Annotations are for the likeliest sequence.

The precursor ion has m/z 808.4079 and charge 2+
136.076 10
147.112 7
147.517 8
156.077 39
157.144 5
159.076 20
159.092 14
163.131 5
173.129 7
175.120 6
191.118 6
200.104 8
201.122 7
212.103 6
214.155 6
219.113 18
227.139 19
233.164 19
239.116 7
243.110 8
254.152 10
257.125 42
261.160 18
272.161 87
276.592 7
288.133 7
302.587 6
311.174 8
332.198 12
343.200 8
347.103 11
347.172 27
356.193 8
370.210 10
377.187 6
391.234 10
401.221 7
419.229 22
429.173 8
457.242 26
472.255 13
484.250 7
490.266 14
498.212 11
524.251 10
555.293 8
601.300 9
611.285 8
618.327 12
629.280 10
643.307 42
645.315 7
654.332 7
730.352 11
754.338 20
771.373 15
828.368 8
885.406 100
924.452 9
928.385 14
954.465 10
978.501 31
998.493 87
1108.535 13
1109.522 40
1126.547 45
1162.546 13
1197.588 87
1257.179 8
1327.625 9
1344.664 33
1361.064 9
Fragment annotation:
y(8) 885.406
y(11) 1197.588
b(3) 272.161
y(9) 998.493
y(10) 1126.547
y(6) 643.307
y(2) 257.125
y(10)-NH3 1109.522
y(1) 156.077
y(12) 1344.664
internal FAQ 347.172
y(4) 457.242
b(4) 419.229
b(2) 159.076
y(7)-NH3 754.338
internal LF-CO 233.164
internal LF 261.160
internal FA 219.113
y(7) 771.373
b(5) 490.266
y(10)-H2O 1108.535
b(5)-H2O 472.255
internal ALF 332.198
b(6) 618.327
a(4) 391.234
y(3) 370.210
b(3)-H2O 254.152
b(6)-NH3 601.300
y(12)-NH3 1327.625
internal QIN 356.193
internal NQ 243.110
internal AQ 200.104
internal NQGE 429.173
y(2)-H2O 239.116
internal SI-CO 173.129
internal SI 201.122
internal QINQ 484.250
b(4)-H2O 401.221
internal FA-CO 191.118
Interpretation: SALFAQINQGESITH
Assignment confidence: confident, 99%
Elemental formula: C70H110N20O24 | Error: +0.7 ppm | Explained intensity: 76% | Protein: Adenylyl cyclase-associated protein 1 (Cap1, P40124) | Taxon: Mus musculus | Measured neutral mass: 1614.801 Da | Termini: one end was not made by the enzyme

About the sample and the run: Organism(s): Mus musculus. Experimental condition: strain: EGFP-SSC cell line; material: spermatogonial stem cell lysate; time: 48 h differentiation co-culture; extract: biotin-streptavidin peptide pull-down, on-bead digest. Enzyme used for proteolysis: trypsin. Instrument: Orbitrap Fusion Lumos. Fragments with a clear isotope pattern were recalculated as singly charged ions.